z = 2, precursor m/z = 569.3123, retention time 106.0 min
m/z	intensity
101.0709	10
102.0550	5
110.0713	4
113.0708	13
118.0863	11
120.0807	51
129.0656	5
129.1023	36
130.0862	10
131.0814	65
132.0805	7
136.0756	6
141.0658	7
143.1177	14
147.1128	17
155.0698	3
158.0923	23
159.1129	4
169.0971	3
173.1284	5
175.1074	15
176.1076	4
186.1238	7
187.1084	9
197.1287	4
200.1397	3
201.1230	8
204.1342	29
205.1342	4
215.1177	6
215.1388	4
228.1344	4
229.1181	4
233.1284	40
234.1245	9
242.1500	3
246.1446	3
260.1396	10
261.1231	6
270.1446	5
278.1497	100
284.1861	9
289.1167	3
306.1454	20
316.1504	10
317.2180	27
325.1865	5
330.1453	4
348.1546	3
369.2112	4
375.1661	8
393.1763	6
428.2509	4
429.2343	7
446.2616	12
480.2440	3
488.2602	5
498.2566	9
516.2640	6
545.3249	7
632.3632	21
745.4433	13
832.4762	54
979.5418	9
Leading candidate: [+57.0215]-TFSLSVEIGK
Probability: 0.80
Close rivals: none close
Observed mass: 1136.610 Da
Identified fragments: 278.1497 (a2) | 131.0814 (a1) | 832.4762 (y8) | 120.0807 (imm F) | 129.1023 (y1-H2O) | 204.1342 (y2) | 317.2180 (y3) | 632.3632 (y6) | 306.1454 (b2) | 147.1128 (y1) | 745.4433 (y7) | 446.2616 (y4) | 130.0862 (y1-NH3) | 316.1504 (int(SVE)) | 187.1084 (y2-NH3) | 979.5418 (y9) | 375.1661 (b3-H2O) | 201.1230 (int(SL)) | 545.3249 (y5) | 186.1238 (y2-H2O) | 429.2343 (y4-NH3) | 393.1763 (b3) | 102.0550 (imm E) | 173.1284 (int(SL-CO)) | 428.2509 (y4-H2O) | 229.1181 (int(VE))

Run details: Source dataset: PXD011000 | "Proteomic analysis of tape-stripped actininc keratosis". The sample analysed here came from Homo sapiens. Conditions of this sample: material: skin stratum corneum (tape strip); clinical group: actinic keratosis lesion. Digestion protease: trypsin. Mass spectrometer: Q Exactive. Fragmentation method: HCD.